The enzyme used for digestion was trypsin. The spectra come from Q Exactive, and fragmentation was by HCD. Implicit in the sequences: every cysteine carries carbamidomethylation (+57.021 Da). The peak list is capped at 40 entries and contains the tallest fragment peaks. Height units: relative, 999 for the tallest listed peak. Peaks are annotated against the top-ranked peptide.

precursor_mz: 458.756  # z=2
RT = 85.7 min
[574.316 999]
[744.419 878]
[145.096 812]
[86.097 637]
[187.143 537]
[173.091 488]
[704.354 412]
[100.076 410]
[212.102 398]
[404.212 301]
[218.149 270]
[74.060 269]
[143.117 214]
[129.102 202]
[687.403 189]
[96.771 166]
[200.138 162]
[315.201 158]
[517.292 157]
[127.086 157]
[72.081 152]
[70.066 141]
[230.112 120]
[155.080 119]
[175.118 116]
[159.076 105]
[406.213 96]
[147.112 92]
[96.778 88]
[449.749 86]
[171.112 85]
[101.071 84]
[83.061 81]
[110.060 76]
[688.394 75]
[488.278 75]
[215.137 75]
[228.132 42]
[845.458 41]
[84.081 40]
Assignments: 74.060 = Imm-T; 84.081 = Imm-K-NH3; 86.097 = Imm-L/I; 129.102 = y1-H2O; 143.117 = int GL-CO; 145.096 = a2; 147.112 = y1; 155.080 = b2-H2O; 159.076 = int TG; 171.112 = int GL; 173.091 = b2; 200.138 = y2-H2O; 212.102 = b3-H2O; 218.149 = y2; 228.132 = int GLG; 230.112 = b3; 404.212 = y4; 449.749 = prec-H2O 2+; 517.292 = y5; 574.316 = y6; 687.403 = y7; 744.419 = y8
Call: ATGLGLGEAK
Match probability: 99%
Mods: none
Explained intensity: 69%
Measured neutral mass: 915.497 Da